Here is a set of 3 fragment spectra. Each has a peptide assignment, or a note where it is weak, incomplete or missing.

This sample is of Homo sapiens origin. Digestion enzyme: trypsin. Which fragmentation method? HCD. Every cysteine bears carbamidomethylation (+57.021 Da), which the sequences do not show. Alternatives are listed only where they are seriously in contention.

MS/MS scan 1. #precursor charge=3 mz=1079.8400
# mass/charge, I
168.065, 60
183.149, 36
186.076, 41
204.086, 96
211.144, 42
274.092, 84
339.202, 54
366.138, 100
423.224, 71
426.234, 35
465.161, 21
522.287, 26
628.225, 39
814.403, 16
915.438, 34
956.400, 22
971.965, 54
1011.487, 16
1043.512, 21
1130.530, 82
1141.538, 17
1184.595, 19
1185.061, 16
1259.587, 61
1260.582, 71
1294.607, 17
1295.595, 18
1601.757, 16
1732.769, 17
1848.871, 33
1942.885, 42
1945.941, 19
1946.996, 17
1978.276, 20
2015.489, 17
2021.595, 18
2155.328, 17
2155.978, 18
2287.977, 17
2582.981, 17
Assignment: GYEDYLQSPLQPLMDNLESQTYEVFEK with an M+1 precursor (confidence 80%); alternatively GYEDYLQSPLQ(deam)PLMDNLESQTYEVFEK (confidence 10%)
Taxon: Homo sapiens
What each peak is for the first candidate: y9 = 1130.530 | y3 = 423.224 | y10 iso1 = 1260.582 | y10 = 1259.587 | y16 2+ = 971.965 | int. PLQ = 339.202 | y16 = 1942.885 | b5 = 628.225 | int. LQSP = 426.234 | y7 = 915.438 | y4 = 522.287 | b8 = 956.400 | y8 = 1043.512 | b4 = 465.161 | y20 2+ = 1184.595 | y14 = 1732.769 | b11 = 1294.607 | y6 = 814.403 | y13 = 1601.757

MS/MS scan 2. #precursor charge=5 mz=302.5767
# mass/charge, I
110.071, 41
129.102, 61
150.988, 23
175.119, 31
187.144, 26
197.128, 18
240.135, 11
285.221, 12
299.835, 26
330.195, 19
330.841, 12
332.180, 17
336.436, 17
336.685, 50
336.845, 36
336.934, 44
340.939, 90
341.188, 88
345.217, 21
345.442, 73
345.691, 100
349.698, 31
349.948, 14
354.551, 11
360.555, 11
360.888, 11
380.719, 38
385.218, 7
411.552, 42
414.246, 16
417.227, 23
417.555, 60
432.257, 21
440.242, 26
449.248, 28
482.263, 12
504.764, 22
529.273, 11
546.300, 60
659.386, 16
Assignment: LKQIEHTLNEKR (confidence 99%)
Chemical formula: C65H113N21O20; Precursor error: +0.0 ppm
What each peak is: y4 = 546.300 | imm. H = 110.071 | y6 2+ = 380.719 | y1 = 175.119 | y7 2+ = 449.248 | y7 3+ = 299.835 | y7-H2O 2+ = 440.242 | b7-NH3 2+ = 417.227 | y8-H2O 2+ = 504.764 | y3 = 432.257 | y5 2+ = 330.195 | y5 = 659.386 | y3-H2O = 414.246 | y4-NH3 = 529.273

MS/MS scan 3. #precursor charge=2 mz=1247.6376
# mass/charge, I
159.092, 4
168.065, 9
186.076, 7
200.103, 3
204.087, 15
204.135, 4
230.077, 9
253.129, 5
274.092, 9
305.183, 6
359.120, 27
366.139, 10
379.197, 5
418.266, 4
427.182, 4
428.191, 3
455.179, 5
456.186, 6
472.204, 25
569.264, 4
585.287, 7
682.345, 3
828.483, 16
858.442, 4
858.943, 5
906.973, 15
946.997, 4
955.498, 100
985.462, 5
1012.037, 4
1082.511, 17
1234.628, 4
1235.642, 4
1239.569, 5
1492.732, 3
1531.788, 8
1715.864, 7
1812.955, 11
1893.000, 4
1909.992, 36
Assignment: DNELLPPPSPSLGSFDPLAELTGK (confidence 99%)
Chemical formula: C112H176N26O38; Precursor error: -1.3 ppm; Taxon: Homo sapiens
What each peak is: y19 2+ = 955.498 | y19 = 1909.992 | b3 = 359.120 | b4 = 472.204 | y8 = 828.483 | y18 2+ = 906.973 | y18 = 1812.955 | b2 = 230.077 | y15 = 1531.788 | b5 = 585.287 | y3 = 305.183 | y17 2+ iso1 = 858.943 | int. PPPS = 379.197 | b4-NH3 = 455.179 | y20 2+ = 1012.037 | y2 = 204.135 | y12 iso1 = 1235.642 | y17 2+ = 858.442 | y12 = 1234.628 | y4 = 418.266 | b6 = 682.345